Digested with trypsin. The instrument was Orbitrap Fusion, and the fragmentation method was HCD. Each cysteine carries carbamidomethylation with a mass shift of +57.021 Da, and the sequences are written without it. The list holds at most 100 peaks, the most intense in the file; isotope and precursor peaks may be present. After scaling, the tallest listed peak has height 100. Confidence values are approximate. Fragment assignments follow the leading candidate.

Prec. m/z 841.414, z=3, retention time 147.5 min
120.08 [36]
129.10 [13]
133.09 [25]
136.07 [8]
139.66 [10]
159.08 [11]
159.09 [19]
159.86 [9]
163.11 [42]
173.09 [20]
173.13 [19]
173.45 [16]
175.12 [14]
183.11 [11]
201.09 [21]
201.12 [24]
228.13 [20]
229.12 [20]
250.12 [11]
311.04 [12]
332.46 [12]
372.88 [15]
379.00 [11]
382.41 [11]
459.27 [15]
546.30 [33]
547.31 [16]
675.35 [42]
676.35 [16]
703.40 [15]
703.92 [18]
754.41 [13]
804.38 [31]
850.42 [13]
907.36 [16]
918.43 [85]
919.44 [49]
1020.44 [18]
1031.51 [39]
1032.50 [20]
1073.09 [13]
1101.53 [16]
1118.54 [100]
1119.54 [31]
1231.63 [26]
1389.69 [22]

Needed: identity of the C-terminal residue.
Arginine (R)

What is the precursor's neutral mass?
2521.220 Da, calculated as (m/z − 1.00728) × 3.

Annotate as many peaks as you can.
1118.54 = y10, 918.43 = y8, 919.44 = y8 iso1, 675.35 = y6, 1031.51 = y9, 120.08 = F immonium, 546.30 = y5, 1119.54 = y10 iso1, 804.38 = y7, 1231.63 = y11, 201.12 = int. SL, 1389.69 = y13, 201.09 = b2, 229.12 = int. DL, 173.09 = a2, 228.13 = int. LN, 173.13 = int. SL-CO, 1020.44 = b9, 1101.53 = y10-NH3, 907.36 = b8, 676.35 = y6 iso1, 459.27 = y4, 175.12 = y1, 183.11 = int. SL-H2O, 159.08 = int. SA

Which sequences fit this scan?
1) AEFEDLDSLLSALSLNEESLGNR, probability 99%

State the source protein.
Eukaryotic translation initiation factor 4B (EIF4B, P23588), residues 142 to 164.

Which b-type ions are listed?
b2, b8 and b9.